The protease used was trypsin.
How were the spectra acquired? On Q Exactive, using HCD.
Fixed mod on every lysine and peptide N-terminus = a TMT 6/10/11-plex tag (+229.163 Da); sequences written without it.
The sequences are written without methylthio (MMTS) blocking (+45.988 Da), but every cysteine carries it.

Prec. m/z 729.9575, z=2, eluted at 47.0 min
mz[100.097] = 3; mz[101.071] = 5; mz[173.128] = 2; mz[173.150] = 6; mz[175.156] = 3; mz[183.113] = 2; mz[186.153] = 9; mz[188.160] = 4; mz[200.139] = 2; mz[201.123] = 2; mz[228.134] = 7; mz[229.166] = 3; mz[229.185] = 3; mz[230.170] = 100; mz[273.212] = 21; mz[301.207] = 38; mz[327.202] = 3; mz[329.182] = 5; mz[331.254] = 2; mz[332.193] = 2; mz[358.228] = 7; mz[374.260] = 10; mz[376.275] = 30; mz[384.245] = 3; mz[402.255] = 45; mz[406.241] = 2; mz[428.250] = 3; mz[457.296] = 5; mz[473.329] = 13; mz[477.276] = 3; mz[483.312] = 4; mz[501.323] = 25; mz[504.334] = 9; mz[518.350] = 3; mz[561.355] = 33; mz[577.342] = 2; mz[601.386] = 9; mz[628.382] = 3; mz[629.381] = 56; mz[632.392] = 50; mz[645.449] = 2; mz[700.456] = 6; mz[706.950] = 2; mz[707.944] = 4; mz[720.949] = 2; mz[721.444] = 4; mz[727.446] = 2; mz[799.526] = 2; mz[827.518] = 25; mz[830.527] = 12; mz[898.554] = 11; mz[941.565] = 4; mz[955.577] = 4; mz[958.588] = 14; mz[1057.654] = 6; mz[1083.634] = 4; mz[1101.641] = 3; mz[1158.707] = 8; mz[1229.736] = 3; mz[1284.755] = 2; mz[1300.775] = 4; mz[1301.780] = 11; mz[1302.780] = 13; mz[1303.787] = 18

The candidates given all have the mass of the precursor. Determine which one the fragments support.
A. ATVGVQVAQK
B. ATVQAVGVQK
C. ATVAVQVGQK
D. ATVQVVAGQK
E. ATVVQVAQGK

D; ATVQVVAGQK. Matched b and y ions stand at 10 for A, 12 for B, 12 for C, 16 for D and 12 for E.

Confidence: 99%
Fragment matches: y(1) (376.275); y(2) (504.334); y(3) (561.355); y(4) (632.392); y(6) (830.527); y(7) (958.588); y(8) (1057.654); y(9) (1158.707); b(1) (301.207); b(2) (402.255); b(3) (501.323); b(4) (629.381); b(6) (827.518); b(7) (898.554); b(8) (955.577); b(9) (1083.634); y(7)-NH3 (941.565); b(2)-H2O (384.245); b(3)-H2O (483.312); a(1) (273.212); a(2) (374.260); a(3) (473.329); a(4) (601.386); a(6) (799.526); precursor-H2O++ (720.949); precursor-NH3++ (721.444); int TV-CO (173.128); int TV-H2O (183.113); int VQ-CO (200.139); int TV (201.123); int VQ (228.134); int VQV (327.202); int TVQ (329.182); int TVQV (428.250); immonium Q (101.071); cleaved tag (230.170)